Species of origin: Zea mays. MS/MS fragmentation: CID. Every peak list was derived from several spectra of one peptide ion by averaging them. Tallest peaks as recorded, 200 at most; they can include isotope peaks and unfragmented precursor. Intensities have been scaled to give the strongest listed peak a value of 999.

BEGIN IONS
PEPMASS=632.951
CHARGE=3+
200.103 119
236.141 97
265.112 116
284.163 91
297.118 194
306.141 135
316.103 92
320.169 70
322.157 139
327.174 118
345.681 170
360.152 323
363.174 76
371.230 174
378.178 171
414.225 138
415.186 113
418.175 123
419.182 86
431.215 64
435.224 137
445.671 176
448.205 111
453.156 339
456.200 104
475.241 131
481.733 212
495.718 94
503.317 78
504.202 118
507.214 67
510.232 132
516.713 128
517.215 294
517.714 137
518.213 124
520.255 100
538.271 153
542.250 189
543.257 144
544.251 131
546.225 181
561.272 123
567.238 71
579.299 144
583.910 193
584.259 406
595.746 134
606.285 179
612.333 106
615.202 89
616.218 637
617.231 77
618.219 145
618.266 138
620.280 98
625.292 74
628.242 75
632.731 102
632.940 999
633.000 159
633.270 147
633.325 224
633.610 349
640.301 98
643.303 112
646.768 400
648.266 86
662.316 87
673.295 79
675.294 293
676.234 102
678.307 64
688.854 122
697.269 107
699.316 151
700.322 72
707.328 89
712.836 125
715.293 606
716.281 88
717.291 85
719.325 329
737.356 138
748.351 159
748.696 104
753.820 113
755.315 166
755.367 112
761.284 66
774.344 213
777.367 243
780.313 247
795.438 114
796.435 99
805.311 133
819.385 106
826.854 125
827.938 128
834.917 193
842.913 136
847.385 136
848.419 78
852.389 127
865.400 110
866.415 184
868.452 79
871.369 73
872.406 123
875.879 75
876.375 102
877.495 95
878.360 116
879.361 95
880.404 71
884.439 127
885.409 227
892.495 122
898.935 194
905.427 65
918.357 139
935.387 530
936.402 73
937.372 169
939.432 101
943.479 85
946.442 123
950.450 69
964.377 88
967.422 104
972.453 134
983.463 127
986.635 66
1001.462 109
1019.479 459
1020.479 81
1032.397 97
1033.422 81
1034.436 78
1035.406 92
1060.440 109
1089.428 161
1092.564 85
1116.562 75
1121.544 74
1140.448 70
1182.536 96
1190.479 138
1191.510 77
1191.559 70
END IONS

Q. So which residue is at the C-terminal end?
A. Histidine, symbol H.

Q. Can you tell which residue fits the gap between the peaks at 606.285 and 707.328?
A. Subtraction gives 101.043, which matches the residue mass of threonine (T) (101.048).

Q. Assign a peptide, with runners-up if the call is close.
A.
* FPFDVTTGPGYVYHC[+57.0215]H | 0.99

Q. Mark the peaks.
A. 316.103 y_2+ | 360.152 int PFD | 453.156 y_3+ | 507.214 b_4+ | 516.713 y_8++ | 595.746 y_10++ | 606.285 b_5+ | 616.218 y_4+ | 617.231 y_4+ iso1 | 632.940 precursor+++ | 633.270 precursor+++ iso1 | 707.328 b_6+ | 715.293 y_5+ | 826.854 y_14++ | 847.385 b_8-H2O+ | 865.400 b_8+ | 871.369 b_15++ | 878.360 y_6+ | 879.361 y_6+ iso1 | 935.387 y_7+ | 936.402 y_7+ iso1 | 1001.462 b_10-H2O+ | 1019.479 b_10+ | 1020.479 b_10+ iso1 | 1032.397 y_8+ | 1089.428 y_9+ | 1182.536 b_11+ | 1190.479 y_10+

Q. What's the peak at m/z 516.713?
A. At m/z 516.713 the ion is y_8++, which denotes the last 8 residues (PGYVYHCH), charge 2+.

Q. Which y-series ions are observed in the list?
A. y2, y3, y4, y5, y6, y7, y8, y9, y10 and y14.